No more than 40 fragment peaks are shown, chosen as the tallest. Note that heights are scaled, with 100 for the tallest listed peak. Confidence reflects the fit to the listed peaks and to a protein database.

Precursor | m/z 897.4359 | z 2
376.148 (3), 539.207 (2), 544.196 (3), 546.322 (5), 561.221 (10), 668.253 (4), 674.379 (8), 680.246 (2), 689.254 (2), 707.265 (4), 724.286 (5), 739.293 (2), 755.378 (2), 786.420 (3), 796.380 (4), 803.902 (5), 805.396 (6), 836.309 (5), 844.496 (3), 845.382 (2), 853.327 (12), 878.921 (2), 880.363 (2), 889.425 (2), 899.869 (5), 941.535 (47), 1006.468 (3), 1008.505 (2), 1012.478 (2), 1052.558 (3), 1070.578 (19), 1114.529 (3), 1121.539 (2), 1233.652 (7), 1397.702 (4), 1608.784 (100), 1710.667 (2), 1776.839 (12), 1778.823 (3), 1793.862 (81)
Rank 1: ANPDYYEPAVQTGLQK, probability 0.90
Mods: none; Molecular formula: C80H120N20O27; Calculated monoisotopic mass: 1792.8632 Da; Mass error: -3.3 ppm; Bonds covered: 7 of 15; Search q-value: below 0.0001; Source protein: Uncharacterized protein (PDIGIT_LOCUS861, A0A9W4U0K9); Position in protein: 249-264; Protein's organism: Periconia digitata; Observed mass: 1792.857 Da
Fragment matches: {"y14": 1608.78, "prec": 1793.86, "y9": 941.54, "y10": 1070.58, "b7": 853.33, "b5": 561.22, "y6": 674.38, "y11": 1233.65, "y5": 546.32, "b7-NH3": 836.31, "b6": 724.29, "int. PDYYE": 668.25, "y14-NH3(2+)": 796.38, "b6-NH3": 707.27, "int. PDY": 376.15, "b5-NH3": 544.20, "y10-H2O": 1052.56, "y8": 844.50, "int. PDYY": 539.21}

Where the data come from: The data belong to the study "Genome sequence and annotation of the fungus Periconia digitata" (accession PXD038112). The sample was taken from Periconia digitata. Recorded for this sample: strain: Y3 (CNCM I-4278); material: mycelium. Digestion protease: trypsin. Measurements were performed with timsTOF Pro as the instrument.